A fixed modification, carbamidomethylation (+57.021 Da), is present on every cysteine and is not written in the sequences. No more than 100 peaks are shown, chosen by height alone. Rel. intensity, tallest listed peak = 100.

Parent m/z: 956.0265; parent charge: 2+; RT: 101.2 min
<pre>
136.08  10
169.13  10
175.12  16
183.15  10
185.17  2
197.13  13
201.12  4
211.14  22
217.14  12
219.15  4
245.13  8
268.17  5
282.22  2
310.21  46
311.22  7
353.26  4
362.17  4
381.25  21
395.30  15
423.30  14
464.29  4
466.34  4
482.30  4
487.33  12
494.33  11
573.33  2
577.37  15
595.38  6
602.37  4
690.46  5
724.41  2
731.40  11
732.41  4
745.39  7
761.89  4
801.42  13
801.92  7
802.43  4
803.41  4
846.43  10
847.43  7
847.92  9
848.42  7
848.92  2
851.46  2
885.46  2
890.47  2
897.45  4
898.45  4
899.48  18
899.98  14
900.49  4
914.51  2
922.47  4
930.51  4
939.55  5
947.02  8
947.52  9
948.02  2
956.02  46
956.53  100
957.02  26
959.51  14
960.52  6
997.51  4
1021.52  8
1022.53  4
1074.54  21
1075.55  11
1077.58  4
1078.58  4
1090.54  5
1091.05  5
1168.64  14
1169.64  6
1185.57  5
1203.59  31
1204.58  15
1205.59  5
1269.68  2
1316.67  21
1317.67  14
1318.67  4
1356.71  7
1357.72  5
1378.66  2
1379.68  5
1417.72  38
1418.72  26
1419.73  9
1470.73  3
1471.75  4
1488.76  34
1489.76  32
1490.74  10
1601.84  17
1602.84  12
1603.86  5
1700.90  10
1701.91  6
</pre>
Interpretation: LPVIATLEDLDEDALKR - 99%
PTMs: none
Mass error: +1.2 ppm
Intensity explained: 80%
Bonds covered: 14 of 16
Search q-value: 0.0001
Protein: ATP-dependent Clp protease ATP-binding subunit ClpX (clpX, A0A3G8M7D3)
Location: 305-321
Measured neutral mass: 1910.038 Da
Assignments:
- 169.13: int. PV-CO
- 175.12: y1
- 183.15: a2
- 197.13: int. PV
- 211.14: b2
- 282.22: a3
- 310.21: b3
- 311.22: b3 isotope
- 381.25: int. PVIA
- 395.30: a4
- 423.30: b4
- 466.34: a5
- 482.30: int. PVIAT
- 487.33: y4
- 494.33: b5
- 577.37: b6-H2O
- 595.38: b6
- 602.37: y5
- 690.46: b7-H2O
- 731.40: y6
- 732.41: y6 isotope
- 801.42: y14 2+
- 801.92: y14 2+ isotope
- 802.43: y14 2+ 2nd isotope
- 846.43: y7
- 847.43: y7 isotope
- 890.47: y16-H2O 2+
- 899.48: y16 2+
- 899.98: y16 2+ isotope
- 900.49: y16 2+ 2nd isotope
- 947.02: p-H2O 2+
- 947.52: p-H2O 2+ isotope
- 948.02: p-H2O 2+ 2nd isotope
- 956.02: p 2+
- 956.53: p 2+ isotope
- 957.02: p 2+ 2nd isotope
- 959.51: y8
- 960.52: y8 isotope
- 1074.54: y9
- 1075.55: y9 isotope
- 1185.57: y10-H2O
- 1203.59: y10
- 1204.58: y10 isotope
- 1205.59: y10 2nd isotope
- 1316.67: y11
- 1317.67: y11 isotope
- 1318.67: y11 2nd isotope
- 1417.72: y12
- 1418.72: y12 isotope
- 1419.73: y12 2nd isotope
- 1470.73: y13-H2O
- 1471.75: y13-H2O isotope
- 1488.76: y13
- 1489.76: y13 isotope
- 1601.84: y14
- 1602.84: y14 isotope
- 1700.90: y15
- 1701.91: y15 isotope

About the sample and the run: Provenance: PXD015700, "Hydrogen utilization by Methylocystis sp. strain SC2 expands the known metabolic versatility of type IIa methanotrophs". The sample was taken from Methylocystis hydrogenophila. The sample: strain: SC2; material: cells. Digestion: trypsin. These spectra were measured on Q Exactive.